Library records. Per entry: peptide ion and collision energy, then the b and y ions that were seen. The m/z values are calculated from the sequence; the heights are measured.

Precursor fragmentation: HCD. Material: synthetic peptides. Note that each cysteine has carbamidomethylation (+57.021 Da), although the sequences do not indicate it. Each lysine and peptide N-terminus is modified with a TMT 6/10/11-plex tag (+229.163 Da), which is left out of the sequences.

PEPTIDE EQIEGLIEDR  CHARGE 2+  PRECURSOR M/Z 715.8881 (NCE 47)
175.119;100 = y1
487.271;71 = b2
359.213;54 = b1
786.419;45 = b5
290.146;37 = y2
729.398;25 = b4
600.355;22 = b3
702.378;16 = y6
899.504;7 = b6
419.188;5 = y3
532.273;4 = y4
831.421;3 = y7
645.357;2 = y5
944.505;2 = y8
1072.563;2 = y9

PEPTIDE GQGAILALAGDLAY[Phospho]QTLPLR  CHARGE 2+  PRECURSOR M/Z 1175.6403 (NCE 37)
543.309;100 = b4
656.393;87 = b5
769.477;67 = b6
840.514;65 = b7
385.256;55 = y3
1154.597;41 = y9
175.119;38 = y1
953.598;34 = b8
472.272;30 = b3
1196.684;24 = b11
415.250;23 = b2
1397.682;21 = y12
287.192;19 = b1
1024.635;19 = b9
1581.804;18 = y14
498.340;17 = y4
1326.645;17 = y11
1510.766;14 = y13
599.388;13 = y5
1041.513;9 = y8
1694.888;9 = y15
727.446;5 = y6
1309.768;5 = b12
1380.805;5 = b13
970.476;4 = y7
1807.972;4 = y16
288.203;3 = y2
1269.624;3 = y10
1936.030;3 = y18

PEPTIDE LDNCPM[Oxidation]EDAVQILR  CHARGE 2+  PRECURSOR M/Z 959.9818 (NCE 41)
458.281;100 = b2
699.451;91 = y6
175.119;73 = y1
732.355;54 = b4
343.254;38 = b1
572.324;38 = b3
288.203;14 = y2
814.478;14 = y7
401.287;11 = y3
529.346;9 = y4
943.521;8 = y8
628.414;6 = y5
731.345;3 = y12^2
829.408;3 = b5
674.323;2 = y11^2
1220.512;1 = b8

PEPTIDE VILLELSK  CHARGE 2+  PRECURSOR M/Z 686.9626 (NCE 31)
1044.687;100 = y7
931.603;87 = y6
705.434;83 = y4
329.239;81 = b1
818.518;80 = y5
555.407;77 = b3
442.323;72 = b2
797.533;70 = b5
576.392;54 = y3
668.491;54 = b4
463.308;41 = y2
910.617;33 = b6
376.276;25 = y1
997.649;16 = b7

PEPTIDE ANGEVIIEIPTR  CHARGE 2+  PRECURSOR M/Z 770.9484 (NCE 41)
700.383;100 = b5
601.314;76 = b4
486.303;73 = y4
813.467;73 = b6
175.119;59 = y1
373.219;42 = y3
301.207;35 = b1
1055.593;31 = b8
926.551;25 = b7
415.250;14 = b2
940.583;14 = y8
472.272;11 = b3
1126.647;11 = y10
1240.690;11 = y11
728.430;10 = y6
841.514;9 = y7
615.346;8 = y5
276.167;4 = y2
1069.625;4 = y9
1168.677;4 = b9

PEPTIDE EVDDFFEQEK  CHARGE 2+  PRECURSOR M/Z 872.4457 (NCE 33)
688.335;100 = b4
573.308;74 = b3
376.276;66 = y1
359.213;58 = b1
1056.556;44 = y6
633.377;38 = y3
1171.583;29 = y7
458.281;27 = b2
505.318;26 = y2
835.404;25 = b5
762.419;22 = y4
909.488;21 = y5
1111.515;19 = b7
982.472;17 = b6
1286.610;13 = y8
1385.679;13 = y9
1368.616;11 = b9
1239.573;9 = b8

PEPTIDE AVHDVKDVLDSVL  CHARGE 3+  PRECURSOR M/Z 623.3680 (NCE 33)
775.951;100 = b10^2
819.467;86 = b11^2
612.361;71 = b7^2
661.895;53 = b8^2
326.684;39 = b4^2
718.437;24 = b9^2
269.171;22 = b3^2
554.848;20 = b6^2
537.335;18 = b3
400.276;16 = b2
231.170;8 = y2
132.102;6 = y1
652.362;6 = b4
376.219;4 = b5^2
869.001;4 = b12^2

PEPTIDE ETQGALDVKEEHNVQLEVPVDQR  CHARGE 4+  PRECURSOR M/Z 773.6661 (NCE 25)
713.394;100 = y6
670.362;83 = b14^3
713.048;78 = b15^3
303.178;75 = y2
826.780;74 = b18^3
614.326;71 = y5
793.757;61 = b17^3
637.339;57 = b13^3
750.743;47 = b16^3
930.496;38 = b21^3
955.521;31 = y8
842.437;29 = y7
1083.579;26 = y9
599.325;18 = b12^3
765.432;16 = b10^2
716.725;12 = y16^3
717.378;12 = y12^2
829.954;12 = b11^2
898.483;11 = b12^2
307.666;9 = y5^2
944.489;8 = b7
1005.039;8 = b14^2
1182.648;8 = y10
781.900;6 = y13^2
1239.666;5 = b18^2
716.378;4 = b5
542.293;3 = y9^2
700.911;3 = b9^2
1069.068;3 = b15^2
175.119;2 = y1
357.201;2 = y6^2
418.204;2 = y3
645.341;2 = b4
829.462;2 = b6
1190.131;2 = b17^2
1296.691;2 = y11
892.153;1 = b20^3
973.182;1 = b22^3
1025.050;1 = y15^2
1125.610;1 = b16^2

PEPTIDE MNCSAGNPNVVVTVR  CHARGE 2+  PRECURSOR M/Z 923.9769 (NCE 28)
964.418;100 = b7
883.536;77 = y8
361.211;69 = b1
175.119;68 = y1
793.353;34 = b5
475.254;33 = b2
635.284;31 = b3
1054.600;30 = y10
375.235;28 = y3
474.303;27 = y4
573.372;27 = y5
722.316;24 = b4
850.375;21 = b6
1486.743;20 = y14
1212.670;18 = y12
1125.637;17 = y11
1372.700;13 = y13
1175.514;10 = b9
274.187;9 = y2
672.440;9 = y6
997.579;9 = y9
1472.719;7 = b12
786.483;4 = y7

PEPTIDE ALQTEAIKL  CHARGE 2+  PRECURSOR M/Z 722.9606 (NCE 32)
657.413;100 = b8^2
301.207;63 = b1
414.291;51 = b2
489.360;48 = y2
542.350;42 = b3
673.481;37 = y4
903.571;33 = y6
772.440;30 = b5
643.398;28 = b4
1031.630;28 = y7
843.477;27 = b6
1144.714;26 = y8
956.561;25 = b7
602.444;21 = y3
802.524;14 = y5

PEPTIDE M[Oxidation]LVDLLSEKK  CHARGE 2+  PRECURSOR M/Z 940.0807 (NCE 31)
1175.776;100 = y6
949.608;62 = y4
588.392;60 = y6^2
704.385;59 = b4
1290.803;52 = y7
376.276;41 = y1
930.553;35 = b6
733.534;32 = y2
1062.692;31 = y5
377.206;27 = b1
490.290;23 = b2
817.469;23 = b5
1389.872;23 = y8
589.358;18 = b3
1146.628;18 = b8
1502.956;16 = y9
752.446;15 = b9^2

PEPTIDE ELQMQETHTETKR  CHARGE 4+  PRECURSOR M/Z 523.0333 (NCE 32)
615.836;100 = y8^2
600.355;92 = b3
551.314;67 = y7^2
679.865;67 = y9^2
472.297;41 = b2
500.790;40 = y6^2
745.385;40 = y10^2
731.396;28 = b4
432.261;20 = y5^2
359.213;15 = b1
367.879;9 = y7^3
334.196;8 = y6^3
497.259;7 = y10^3
859.455;7 = b5
175.119;5 = y1
317.216;5 = y3^2
381.737;4 = y4^2
988.497;4 = b6
410.893;3 = y8^3
639.005;3 = b12^3
728.851;3 = b10^2
453.579;2 = y9^3
863.515;2 = y5
1089.545;2 = b7
613.805;1 = b8^2
633.424;1 = y3
809.414;1 = y11^2